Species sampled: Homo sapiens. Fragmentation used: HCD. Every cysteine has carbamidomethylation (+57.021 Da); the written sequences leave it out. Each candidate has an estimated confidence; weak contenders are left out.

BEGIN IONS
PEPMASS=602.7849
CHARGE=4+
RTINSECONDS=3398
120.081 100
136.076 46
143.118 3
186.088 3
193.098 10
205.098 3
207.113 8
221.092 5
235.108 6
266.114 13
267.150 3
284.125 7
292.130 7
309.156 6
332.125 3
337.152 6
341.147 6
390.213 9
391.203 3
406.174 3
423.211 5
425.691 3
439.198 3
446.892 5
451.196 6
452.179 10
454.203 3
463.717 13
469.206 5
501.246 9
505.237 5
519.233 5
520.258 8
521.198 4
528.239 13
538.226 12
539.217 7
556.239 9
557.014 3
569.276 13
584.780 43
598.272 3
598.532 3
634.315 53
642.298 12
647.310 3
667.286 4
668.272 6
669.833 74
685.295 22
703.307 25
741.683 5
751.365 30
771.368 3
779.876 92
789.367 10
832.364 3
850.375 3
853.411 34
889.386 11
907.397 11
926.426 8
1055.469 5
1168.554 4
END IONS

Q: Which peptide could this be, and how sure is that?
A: QGPADSFFGYAVLEHFHDNTR - 0.99

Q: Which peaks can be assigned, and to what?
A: 120.081: immonium F; 136.076: immonium Y; 186.088: b2; 193.098: int. GY-CO; 205.098: int. FG; 207.113: int. SF-CO; 221.092: int. GY; 235.108: int. SF; 266.114: b3-NH3; 284.125: int. PAD; 292.130: int. GYA; 337.152: b4-NH3; 341.147: int. GPAD; 390.213: y3; 423.211: y10+++; 439.198: int. SFFG; 446.892: y11+++; 451.196: b5-H2O; 452.179: b5-NH3; 463.717: y7++; 469.206: b5; 501.246: y12+++; 505.237: y4; 519.233: y8-H2O++; 520.258: y13+++; 528.239: y8++; 538.226: b6-H2O; 539.217: b6-NH3; 556.239: b6; 569.276: y14+++; 584.780: y9++; 598.532: precursor-NH3++++; 634.315: y10++; 642.298: y5; 647.310: y16+++; 669.833: y11++; 685.295: b7-H2O; 703.307: b7; 741.683: y19+++; 751.365: y12++; 779.876: y13++; 789.367: y6; 832.364: b8-H2O; 850.375: b8; 853.411: y14++; 889.386: b9-H2O; 907.397: b9; 926.426: y7; 1055.469: y8; 1168.554: y9